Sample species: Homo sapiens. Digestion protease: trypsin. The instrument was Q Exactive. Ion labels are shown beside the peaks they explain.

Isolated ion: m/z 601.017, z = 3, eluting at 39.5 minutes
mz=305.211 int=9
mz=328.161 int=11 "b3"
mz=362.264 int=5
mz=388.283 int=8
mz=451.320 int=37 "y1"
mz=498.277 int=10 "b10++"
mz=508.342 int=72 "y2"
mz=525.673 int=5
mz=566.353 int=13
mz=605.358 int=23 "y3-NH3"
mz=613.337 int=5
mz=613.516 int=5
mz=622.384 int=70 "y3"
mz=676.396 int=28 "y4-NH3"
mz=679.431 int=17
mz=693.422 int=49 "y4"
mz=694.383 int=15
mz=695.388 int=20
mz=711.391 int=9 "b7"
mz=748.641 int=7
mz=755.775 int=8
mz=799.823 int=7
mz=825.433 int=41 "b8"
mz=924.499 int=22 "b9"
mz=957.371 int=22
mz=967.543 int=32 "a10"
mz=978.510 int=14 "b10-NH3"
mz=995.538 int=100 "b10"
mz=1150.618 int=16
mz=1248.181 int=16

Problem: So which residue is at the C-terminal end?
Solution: Lysine, K.

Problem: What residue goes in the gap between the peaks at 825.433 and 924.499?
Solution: The peaks are 99.066 apart, matching valine (V) with residue mass 99.068.

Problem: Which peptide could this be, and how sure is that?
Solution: NNVGRGINVALANGK(tmtpro) [0.99]

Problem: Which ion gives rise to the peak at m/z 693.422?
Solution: The signal at m/z 693.422 corresponds to y4, namely the last 4 residues (ANGK), charge 1+.

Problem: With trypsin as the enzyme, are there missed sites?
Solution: Missed cleavages: 1; C-terminal to R5.

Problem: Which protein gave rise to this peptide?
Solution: Protein FAM3C (FAM3C, Q92520), residues 98 to 112.